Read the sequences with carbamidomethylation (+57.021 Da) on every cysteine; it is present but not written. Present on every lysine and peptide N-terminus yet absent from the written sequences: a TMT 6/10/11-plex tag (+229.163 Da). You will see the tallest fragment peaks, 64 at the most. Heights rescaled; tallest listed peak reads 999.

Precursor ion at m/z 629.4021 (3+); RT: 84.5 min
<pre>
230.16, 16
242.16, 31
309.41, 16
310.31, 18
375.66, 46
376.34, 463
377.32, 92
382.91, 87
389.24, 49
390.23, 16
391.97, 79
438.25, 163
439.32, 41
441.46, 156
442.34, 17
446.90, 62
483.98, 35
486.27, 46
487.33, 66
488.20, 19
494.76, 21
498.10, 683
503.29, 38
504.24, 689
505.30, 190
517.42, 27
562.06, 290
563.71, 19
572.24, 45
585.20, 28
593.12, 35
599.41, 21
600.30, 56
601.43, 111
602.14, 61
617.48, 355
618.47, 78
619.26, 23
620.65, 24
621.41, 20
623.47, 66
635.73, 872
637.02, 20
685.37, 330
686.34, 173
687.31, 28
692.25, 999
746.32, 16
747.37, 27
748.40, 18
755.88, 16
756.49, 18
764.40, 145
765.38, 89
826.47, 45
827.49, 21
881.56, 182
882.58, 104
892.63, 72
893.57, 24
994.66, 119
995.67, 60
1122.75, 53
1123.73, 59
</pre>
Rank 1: AGTLLPVIQFLQK (0.99)
Modified residues: only the fixed ones; Theoretical neutral mass: 1885.1807 Da; Bond coverage: 9 of 12; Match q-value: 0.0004; Observed mass: 1885.184 Da; Stretches of unproven order: A1-L4
Peak assignments:
376.34 → y1
504.24 → y2
617.48 → y3
764.40 → y4
892.63 → y5
446.90 → y5++
503.29 → y6++
601.43 → y8++
572.24 → b4
685.37 → b5
391.97 → b6++
881.56 → b7
441.46 → b7++
994.66 → b8
498.10 → b8++
1122.75 → b9
562.06 → b9++
635.73 → b10++
692.25 → b11++
486.27 → y2-H2O
487.33 → y2-NH3
599.41 → y3-H2O
600.30 → y3-NH3
382.91 → y4++ or b6-H2O++
377.32 → y1 iso1
488.20 → y2-NH3 iso1
505.30 → y2 iso1
618.47 → y3 iso1
686.34 → b5 iso1
765.38 → y4 iso1
882.58 → b7 iso1
893.57 → y5 iso1
995.67 → b8 iso1

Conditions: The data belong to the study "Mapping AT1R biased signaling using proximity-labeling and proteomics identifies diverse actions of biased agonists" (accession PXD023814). organism=Homo sapiens. The sample: material: cells (streptavidin-enriched proximity-labeled proteins); genotype: doxycycline-inducible AT1R-APEX overexpression; extract: biotin-streptavidin enrichment; method: TMT multiplexed labeling, Orbitrap. Enzyme: trypsin. The fragments were produced by CID. The fragment scans are low resolution (about ±0.5 m/z).